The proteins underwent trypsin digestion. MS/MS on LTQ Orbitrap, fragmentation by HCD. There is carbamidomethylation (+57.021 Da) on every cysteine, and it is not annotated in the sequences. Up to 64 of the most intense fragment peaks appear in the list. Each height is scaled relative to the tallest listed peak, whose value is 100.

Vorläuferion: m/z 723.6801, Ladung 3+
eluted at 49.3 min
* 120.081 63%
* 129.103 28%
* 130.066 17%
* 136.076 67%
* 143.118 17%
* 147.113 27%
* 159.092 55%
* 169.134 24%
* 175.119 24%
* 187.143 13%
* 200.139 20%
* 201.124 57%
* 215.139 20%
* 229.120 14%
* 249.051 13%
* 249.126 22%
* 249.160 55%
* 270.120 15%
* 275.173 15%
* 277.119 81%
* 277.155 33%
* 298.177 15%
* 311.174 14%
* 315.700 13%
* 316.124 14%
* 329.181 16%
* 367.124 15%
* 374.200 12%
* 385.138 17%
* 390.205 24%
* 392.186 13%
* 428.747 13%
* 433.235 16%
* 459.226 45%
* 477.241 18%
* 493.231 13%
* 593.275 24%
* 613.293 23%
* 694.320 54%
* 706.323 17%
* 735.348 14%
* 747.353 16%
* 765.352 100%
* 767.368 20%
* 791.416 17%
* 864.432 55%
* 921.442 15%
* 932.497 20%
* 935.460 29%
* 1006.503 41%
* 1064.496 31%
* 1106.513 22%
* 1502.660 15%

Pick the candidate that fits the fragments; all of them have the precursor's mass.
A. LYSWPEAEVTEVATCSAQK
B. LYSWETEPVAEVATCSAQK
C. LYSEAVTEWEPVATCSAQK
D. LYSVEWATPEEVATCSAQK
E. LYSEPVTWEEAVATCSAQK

Answer E: LYSEPVTWEEAVATCSAQK. Looking at matched b and y ions, we get 8 for A, 9 for B, 9 for C, 8 for D and 11 for E.

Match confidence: very strong, 99%
Peak annotations: y1 = 147.113, y2 = 275.173, y4 = 433.235, y5 = 593.275, y6 = 694.320, y7 = 765.352, y8 = 864.432, y9 = 935.460, y10 = 1064.496, b2 = 277.155, b4 = 493.231, y1-H2O = 129.103, y3-NH3 = 329.181, y7-H2O = 747.353, y9-H2O^2 = 459.226, a2 = 249.160, internal VT = 201.124, internal PVT = 298.177, imm Y = 136.076, imm W = 159.092